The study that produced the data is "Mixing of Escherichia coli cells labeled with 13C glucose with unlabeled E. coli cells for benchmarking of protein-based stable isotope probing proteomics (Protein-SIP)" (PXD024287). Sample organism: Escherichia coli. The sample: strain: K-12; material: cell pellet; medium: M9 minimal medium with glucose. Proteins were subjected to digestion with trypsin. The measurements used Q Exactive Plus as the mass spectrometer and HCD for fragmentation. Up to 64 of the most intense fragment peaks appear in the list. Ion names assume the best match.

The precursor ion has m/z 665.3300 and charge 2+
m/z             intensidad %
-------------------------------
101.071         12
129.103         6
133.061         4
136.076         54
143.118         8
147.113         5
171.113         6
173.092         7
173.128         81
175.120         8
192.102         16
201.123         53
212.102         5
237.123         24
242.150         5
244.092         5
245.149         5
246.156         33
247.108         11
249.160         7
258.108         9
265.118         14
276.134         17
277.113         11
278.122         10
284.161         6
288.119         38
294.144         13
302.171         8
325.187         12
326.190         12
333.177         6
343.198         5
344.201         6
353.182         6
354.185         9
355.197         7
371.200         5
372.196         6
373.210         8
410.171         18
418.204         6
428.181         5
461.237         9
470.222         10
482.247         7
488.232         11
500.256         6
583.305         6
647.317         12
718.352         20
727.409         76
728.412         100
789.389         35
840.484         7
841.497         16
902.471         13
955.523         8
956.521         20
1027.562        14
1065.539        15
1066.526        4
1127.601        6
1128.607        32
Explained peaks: 129.103 (y1-H2O), 136.076 (immonium Y), 147.113 (y1), 237.123 (a2), 247.108 (b2-H2O), 258.108 (AAD internal), 265.118 (b2), 333.177 (y3), 410.171 (b3-H2O), 428.181 (b3), 461.237 (y5), 647.317 (y6), 718.352 (y7), 789.389 (y8), 902.471 (y9), 1065.539 (y10)
Assignment: YTYLAAWGAADK, 99%
PTMs: none
Molecular formula: C63H88N14O18
Error: +4.0 ppm
Intensity explained: 25%
Bond coverage: 8 of 11
Source protein: Thiosulfate-binding protein (cysP, P16700)
Location: 160-171
Observed mass: 1328.645 Da
Probably mixed in: TVTADIPIVGDAR/2 at m/z 664.36, with 175.120 (y1), 201.123 (b2), 246.156 (y2), 302.171 (b3), 373.210 (b4), 418.204 (y4), 488.232 (b5), 727.409 (y7), 955.523 (y9), 1127.601 (y11)